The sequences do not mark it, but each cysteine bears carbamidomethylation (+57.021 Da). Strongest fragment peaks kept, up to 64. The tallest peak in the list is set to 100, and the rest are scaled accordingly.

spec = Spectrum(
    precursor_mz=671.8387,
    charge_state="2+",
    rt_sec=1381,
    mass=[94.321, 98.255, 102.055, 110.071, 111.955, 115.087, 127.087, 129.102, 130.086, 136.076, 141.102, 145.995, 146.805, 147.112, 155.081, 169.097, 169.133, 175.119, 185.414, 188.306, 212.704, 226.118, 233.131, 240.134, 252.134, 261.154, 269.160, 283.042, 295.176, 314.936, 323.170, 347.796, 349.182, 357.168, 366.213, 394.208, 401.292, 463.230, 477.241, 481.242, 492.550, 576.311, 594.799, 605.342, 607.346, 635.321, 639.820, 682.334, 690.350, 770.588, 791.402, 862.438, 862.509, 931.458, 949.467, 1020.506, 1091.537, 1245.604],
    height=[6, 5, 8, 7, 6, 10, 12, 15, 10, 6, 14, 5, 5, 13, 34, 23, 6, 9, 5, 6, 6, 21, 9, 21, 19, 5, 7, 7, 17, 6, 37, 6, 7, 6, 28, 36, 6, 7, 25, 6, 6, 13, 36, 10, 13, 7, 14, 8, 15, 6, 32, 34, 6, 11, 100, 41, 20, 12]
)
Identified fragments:
y1+ +R 175.12
y3+ +SS 349.18
y5+ +GA 477.24
y6+ +V 576.31
y7+ +N 690.35
y8+ +T 791.40
y9+ +A 862.44
y10+ +S 949.47
y11+ +A 1020.51
y12+ +A 1091.54
y13++ +P 594.80
y14+ +G 1245.60
b2+ +PG 155.08
b3+ +P 252.13
b4+ +A 323.17
b5+ +A 394.21
b6+ +S 481.24
y10-H2O+ 931.46
b6-H2O+ 463.23
b8-H2O+ 635.32
a2+ 127.09
a4+ 295.18
a5+ 366.21
int(PA-CO) 141.10
int(PA) 169.10
int(GPA) 226.12
int(PAA) 240.13
Proposed peptide: PGPAASATNVGASSR
Posterior probability: 99%
Elemental formula: C54H91N19O21; Precursor error: -0.6 ppm; Intensity explained: 73%; Bond coverage: 12 of 14; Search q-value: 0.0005; Cleavage: one end was not made by the enzyme

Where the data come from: This sample is of Sparus aurata origin. Experimental condition: material: liver; trial: net handling; time: 45 days. Digest: trypsin. Analysis was carried out on Q Exactive.